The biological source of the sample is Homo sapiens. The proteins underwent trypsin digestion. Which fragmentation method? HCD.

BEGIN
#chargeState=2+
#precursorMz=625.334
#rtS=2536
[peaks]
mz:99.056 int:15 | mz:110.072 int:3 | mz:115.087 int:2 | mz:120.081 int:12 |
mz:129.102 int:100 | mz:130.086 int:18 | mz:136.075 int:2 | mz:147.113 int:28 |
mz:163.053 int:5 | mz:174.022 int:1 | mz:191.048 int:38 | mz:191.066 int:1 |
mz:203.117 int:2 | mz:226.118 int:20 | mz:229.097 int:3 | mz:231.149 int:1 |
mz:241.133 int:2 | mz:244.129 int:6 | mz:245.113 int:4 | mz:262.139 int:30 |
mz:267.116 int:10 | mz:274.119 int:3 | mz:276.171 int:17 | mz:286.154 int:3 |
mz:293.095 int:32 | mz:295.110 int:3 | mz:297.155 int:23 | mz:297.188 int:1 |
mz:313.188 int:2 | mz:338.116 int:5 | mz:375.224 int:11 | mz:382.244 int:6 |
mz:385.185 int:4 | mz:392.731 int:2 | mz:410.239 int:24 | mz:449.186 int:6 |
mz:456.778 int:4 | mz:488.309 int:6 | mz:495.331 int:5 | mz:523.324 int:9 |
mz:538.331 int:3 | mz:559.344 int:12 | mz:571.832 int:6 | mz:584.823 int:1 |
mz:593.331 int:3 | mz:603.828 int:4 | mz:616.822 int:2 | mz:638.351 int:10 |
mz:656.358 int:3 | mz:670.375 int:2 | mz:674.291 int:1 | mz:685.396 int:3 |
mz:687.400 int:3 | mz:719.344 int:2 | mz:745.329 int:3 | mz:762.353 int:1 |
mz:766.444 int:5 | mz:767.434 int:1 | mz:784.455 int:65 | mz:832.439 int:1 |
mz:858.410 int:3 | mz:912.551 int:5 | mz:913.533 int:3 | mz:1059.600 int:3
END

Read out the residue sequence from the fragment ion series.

Taking the precursor at m/z 625.334 with its charge of 2+, we get a neutral mass of 1248.653 Da.

The y-ion series, read from the C-terminus, with a start of 19.018 (water plus a proton):
y1 147.113: +128.095 = K
y2 262.139: +115.026 = D
y3 375.224: +113.085 = L/I
y4 488.309: +113.085 = L/I
y5 559.344: +71.035 = A
y6 687.400: +128.056 = Q
y7 784.455: +97.055 = P
y8 912.551: +128.096 = K
From the final y ion to the full peptide (MH+): 337.11 = an unassigned stretch

b ions read from the N-terminal end; the starting point is a proton (1.007):
b1 191.048: +190.041 = M(+15.99) with the terminal +43.01
b2 338.116: +147.068 = F
b? 762.353: +424.237 = an unassigned stretch

The peptide in the match is [Carbamyl]-M[Oxidation]FKPQALLDK, at 1248.654 Da by calculation. Note that the steps do not separate L from I.

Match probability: 99%
Marked peaks:
| m/z | ion |
|---|---|
| 129.102 | y1-H2O |
| 784.455 | y7 |
| 191.048 | b1 |
| 262.139 | y2 |
| 147.113 | y1 |
| 410.239 | int PQAL |
| 297.155 | int PQA |
| 226.118 | int PQ |
| 130.086 | y1-NH3 |
| 276.171 | int FK |
| 559.344 | y5 |
| 120.081 | imm(F) |
| 375.224 | y3 |
| 638.351 | int PQALLD |
| 523.324 | int PQALL |
| 449.186 | b3-NH3 |
| 488.309 | y4 |
| 244.129 | y2-H2O |
| 163.053 | a1 |
| 338.116 | b2 |
| 766.444 | y7-H2O |
| 912.551 | y8 |
| 456.778 | y8 2+ |
| 245.113 | y2-NH3 |
| 274.119 | b2-CH4SO |
| 593.331 | prec-CH4SO 2+ |
| 745.329 | b6-NH3 |
| 687.400 | y6 |
| 858.410 | b7-NH3 |
| 670.375 | y6-NH3 |
| 392.731 | y7 2+ |
| 616.822 | prec-NH3 2+ |
| 313.188 | int QAL |
| 674.291 | b5-NH3 |
| 762.353 | b6 |
| 767.434 | y7-NH3 |